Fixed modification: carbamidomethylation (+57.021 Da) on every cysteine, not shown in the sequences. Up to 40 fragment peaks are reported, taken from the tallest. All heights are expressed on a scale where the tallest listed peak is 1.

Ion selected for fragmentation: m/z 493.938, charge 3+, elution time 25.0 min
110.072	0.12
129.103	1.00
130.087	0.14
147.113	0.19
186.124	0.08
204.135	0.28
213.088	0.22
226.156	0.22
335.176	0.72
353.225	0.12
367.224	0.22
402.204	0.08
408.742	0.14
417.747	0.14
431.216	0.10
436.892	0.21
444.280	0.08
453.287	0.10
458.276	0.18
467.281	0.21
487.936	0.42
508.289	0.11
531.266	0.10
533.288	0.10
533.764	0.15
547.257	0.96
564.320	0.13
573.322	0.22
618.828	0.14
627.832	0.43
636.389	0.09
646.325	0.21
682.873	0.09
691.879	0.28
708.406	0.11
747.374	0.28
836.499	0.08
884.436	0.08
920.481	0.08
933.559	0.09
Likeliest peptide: PKKEIHTVPDMGK, high
Bonds covered: 9 of 12
Taxon: Homo sapiens
Precursor neutral mass: 1478.792 Da
Annotated peaks: H immonium 110.072, y1-H2O+ 129.103, y1-NH3+ 130.087, y1+ 147.113, y2-H2O+ 186.124, y2+ 204.135, internal PD 213.088, b2+ 226.156, y3+ 335.176, b6++ 367.224, b7-H2O++ 408.742, b7++ 417.747, b8-H2O++ 458.276, b8++ 467.281, p-H2O+++ 487.936, internal KEIH 508.289, y5+ 547.257, b10-H2O++ 564.320, b10++ 573.322, y11-H2O++ 618.828, y11++ 627.832, y6+ 646.325, y12-H2O++ 682.873, y12++ 691.879, y7+ 747.374, y8+ 884.436, b8+ 933.559

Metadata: The sample is from Homo sapiens. Fragmentation mode: HCD.